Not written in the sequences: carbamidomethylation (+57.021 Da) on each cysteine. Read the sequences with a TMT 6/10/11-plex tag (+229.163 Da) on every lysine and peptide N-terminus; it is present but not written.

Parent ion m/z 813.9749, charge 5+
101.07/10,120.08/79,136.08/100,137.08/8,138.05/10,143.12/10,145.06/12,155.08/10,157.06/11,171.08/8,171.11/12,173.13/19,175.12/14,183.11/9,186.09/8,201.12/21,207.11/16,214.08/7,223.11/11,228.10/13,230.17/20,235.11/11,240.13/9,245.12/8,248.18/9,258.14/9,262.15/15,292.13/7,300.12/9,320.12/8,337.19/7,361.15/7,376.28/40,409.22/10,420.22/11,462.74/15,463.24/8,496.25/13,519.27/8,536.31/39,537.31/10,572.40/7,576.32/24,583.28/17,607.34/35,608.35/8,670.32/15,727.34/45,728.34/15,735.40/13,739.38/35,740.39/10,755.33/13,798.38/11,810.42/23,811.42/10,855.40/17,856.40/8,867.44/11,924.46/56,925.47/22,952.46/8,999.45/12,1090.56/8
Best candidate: none found
Neutral mass: 4064.838 Da

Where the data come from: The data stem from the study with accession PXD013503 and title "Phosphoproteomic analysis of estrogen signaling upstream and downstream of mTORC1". Organism of origin: Homo sapiens. Conditions of this sample: strain: MCF-7; material: cells; mixed conditions: estrogen; estrogen plus rapamycin. The instrument used was Q Exactive. Fragment masses are of low resolution, good to about 0.5 m/z.